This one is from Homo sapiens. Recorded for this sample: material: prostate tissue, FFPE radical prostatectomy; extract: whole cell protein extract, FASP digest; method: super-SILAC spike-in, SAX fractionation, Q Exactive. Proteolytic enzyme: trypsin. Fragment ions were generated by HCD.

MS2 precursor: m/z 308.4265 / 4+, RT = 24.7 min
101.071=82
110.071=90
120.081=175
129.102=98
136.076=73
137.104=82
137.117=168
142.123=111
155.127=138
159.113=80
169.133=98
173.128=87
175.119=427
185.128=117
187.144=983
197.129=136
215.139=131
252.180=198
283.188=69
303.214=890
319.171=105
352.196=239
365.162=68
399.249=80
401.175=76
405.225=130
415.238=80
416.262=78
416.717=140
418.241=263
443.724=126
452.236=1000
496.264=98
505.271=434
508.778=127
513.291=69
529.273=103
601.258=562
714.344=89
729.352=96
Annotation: y1 +R 175.119; y2 +K 303.214; y3 +D 418.241; y5++ +ER 352.196; y6++ +E 416.717; y7++ +A 452.236; y8++ +I 508.778; b2 +LT 215.139; y7-NH3++ 443.724; b2-H2O 197.129; a2 187.144; int(IA) 185.128; int(ERD) 401.175; int(ERDK) 529.273
Suggested sequence: LTIAEERDKR (very strong)
Mods: none; Formula: C51H91N17O18; Mass error: +3.3 ppm; Share of listed intensity explained: 58%; Bonds covered: 7 of 9; Observed mass: 1229.677 Da; Order taken from the database: L1-T2, E6-R7